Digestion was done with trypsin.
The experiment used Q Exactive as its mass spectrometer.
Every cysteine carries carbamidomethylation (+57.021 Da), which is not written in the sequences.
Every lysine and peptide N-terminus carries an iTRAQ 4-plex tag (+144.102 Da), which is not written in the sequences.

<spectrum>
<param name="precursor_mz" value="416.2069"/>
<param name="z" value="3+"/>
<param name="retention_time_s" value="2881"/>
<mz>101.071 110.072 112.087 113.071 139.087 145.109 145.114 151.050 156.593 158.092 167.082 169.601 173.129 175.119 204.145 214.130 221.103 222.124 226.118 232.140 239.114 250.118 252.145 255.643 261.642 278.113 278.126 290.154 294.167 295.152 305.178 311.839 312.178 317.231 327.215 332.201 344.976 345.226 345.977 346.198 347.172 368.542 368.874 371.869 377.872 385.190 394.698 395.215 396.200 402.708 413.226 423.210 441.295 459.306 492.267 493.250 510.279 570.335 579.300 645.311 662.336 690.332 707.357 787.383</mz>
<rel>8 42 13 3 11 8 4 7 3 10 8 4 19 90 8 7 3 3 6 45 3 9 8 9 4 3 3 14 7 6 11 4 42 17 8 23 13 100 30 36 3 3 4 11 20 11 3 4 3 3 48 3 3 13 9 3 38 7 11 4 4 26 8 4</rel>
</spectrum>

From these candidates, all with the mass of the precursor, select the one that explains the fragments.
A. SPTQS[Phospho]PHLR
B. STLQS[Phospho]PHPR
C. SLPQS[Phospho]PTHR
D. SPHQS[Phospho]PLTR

The answer is SLPQS[Phospho]PTHR, option C.

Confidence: 99%
Matched peaks: {"immonium Q": 101.07, "immonium H": 110.07, "immonium R-NH3": 112.09, "cleaved tag": 145.11, "y2++": 156.59, "y1-NH3": 158.09, "y1": 175.12, "a1": 204.15, "internal TH-H2O": 221.10, "internal PQ": 226.12, "b1": 232.14, "internal TH": 239.11, "y4++": 255.64, "y5-H3PO4++": 290.15, "y2-H2O": 294.17, "y2-NH3": 295.15, "y2": 312.18, "a2": 317.23, "b2-H2O": 327.22, "b2": 345.23, "y3-H2O": 395.22, "y3-NH3": 396.20, "y7-H3PO4++": 402.71, "y3": 413.23, "y4-H2O": 492.27, "y4-NH3": 493.25, "y4": 510.28, "b4": 570.34, "y5-H3PO4": 579.30, "y6-H3PO4": 707.36}